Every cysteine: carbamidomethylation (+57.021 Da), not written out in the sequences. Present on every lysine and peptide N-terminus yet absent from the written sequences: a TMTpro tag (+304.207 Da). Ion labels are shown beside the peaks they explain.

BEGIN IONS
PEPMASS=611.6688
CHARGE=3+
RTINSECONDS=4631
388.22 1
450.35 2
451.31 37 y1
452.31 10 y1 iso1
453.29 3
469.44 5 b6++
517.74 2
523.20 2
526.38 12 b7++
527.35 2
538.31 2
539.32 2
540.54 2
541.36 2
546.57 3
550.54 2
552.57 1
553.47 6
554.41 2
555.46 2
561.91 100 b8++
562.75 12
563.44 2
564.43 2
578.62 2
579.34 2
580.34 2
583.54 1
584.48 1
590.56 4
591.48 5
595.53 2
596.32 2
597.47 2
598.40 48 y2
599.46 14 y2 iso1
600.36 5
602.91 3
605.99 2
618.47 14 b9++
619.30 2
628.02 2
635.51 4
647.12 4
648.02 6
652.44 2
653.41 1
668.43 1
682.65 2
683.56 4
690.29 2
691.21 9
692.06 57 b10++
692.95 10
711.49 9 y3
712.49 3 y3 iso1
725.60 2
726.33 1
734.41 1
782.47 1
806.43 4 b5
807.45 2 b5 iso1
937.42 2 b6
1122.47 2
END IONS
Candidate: MSPDAMNALFK, 99%
Formula: C69[13C]14H135N15[15N]4O22S2
Share of listed intensity explained: 69%
Bond coverage: 6 of 10
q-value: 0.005
Protein's organism: Homo sapiens
Precursor neutral mass: 1831.985 Da
Order taken from the database: M1-A5

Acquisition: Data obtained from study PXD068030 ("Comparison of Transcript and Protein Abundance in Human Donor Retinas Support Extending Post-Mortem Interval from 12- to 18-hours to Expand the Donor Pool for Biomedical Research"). In terms of species, the sample is from Homo sapiens. Sample conditions: material: retina (macular punch inferior to fovea); mixed in multiplex: post-mortem interval 12 h and 18 h, 7 donors; fraction: high pH fraction 33% acetonitrile. Cleavage enzyme: trypsin. Mass spectrometer Orbitrap Eclipse, fragmentation CID. MS2 resolution: low (0.5 m/z tolerance).